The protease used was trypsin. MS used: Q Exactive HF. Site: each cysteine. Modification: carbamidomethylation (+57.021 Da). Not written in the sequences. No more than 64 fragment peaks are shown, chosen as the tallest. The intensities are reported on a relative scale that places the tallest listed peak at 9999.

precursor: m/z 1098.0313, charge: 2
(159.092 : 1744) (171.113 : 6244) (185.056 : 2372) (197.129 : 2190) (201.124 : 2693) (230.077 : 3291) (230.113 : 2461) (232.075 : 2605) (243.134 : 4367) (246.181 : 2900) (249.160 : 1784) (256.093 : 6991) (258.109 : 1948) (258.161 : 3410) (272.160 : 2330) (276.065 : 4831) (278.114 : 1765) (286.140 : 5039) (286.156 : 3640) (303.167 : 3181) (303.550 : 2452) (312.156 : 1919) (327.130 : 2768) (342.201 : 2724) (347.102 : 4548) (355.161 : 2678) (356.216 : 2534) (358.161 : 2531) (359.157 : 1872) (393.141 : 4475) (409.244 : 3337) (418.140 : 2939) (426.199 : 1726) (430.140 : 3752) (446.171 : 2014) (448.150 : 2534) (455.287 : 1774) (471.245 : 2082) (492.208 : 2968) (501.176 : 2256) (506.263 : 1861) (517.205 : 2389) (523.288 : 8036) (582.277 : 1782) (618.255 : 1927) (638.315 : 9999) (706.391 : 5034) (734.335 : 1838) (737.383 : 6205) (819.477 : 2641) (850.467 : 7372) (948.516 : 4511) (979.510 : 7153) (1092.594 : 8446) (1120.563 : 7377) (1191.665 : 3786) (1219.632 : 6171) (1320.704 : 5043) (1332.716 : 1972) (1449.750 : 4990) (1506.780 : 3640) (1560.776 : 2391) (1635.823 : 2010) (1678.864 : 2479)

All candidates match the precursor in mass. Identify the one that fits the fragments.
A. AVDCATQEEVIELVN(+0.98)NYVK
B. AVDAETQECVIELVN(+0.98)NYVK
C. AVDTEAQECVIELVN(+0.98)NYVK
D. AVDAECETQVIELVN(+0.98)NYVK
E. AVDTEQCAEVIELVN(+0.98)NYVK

Candidate A, AVDCATQEEVIELVN(+0.98)NYVK. Compare the matched b and y ions: 17 for A, 11 for B, 11 for C, 11 for D and 12 for E.

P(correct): 0.98
Matched peaks: 171.113 [b2] | 230.077 [int. N(+0.98)N] | 230.113 [int. TQ] | 232.075 [int. CA] | 243.134 [int. IE] | 246.181 [y2] | 258.109 [int. QE] | 276.065 [int. DC] | 278.114 [int. NY] | 286.140 [b3] | 342.201 [int. EVI] | 347.102 [int. DCA] | 356.216 [int. IEL] | 358.161 [int. EEV] | 359.157 [int. TQE] | 393.141 [int. N(+0.98)NY] | 409.244 [y3] | 446.171 [b4] | 448.150 [int. DCAT] | 455.287 [int. VIEL] | 471.245 [int. EEVI] | 492.208 [int. VN(+0.98)NY] | 506.263 [y4-NH3] | 517.205 [b5] | 523.288 [y4] | 618.255 [b6] | 638.315 [y5] | 737.383 [y6] | 850.467 [y7] | 979.510 [y8] | 1092.594 [y9] | 1191.665 [y10] | 1320.704 [y11] | 1449.750 [y12] | 1560.776 [y13-NH3] | 1678.864 [y14]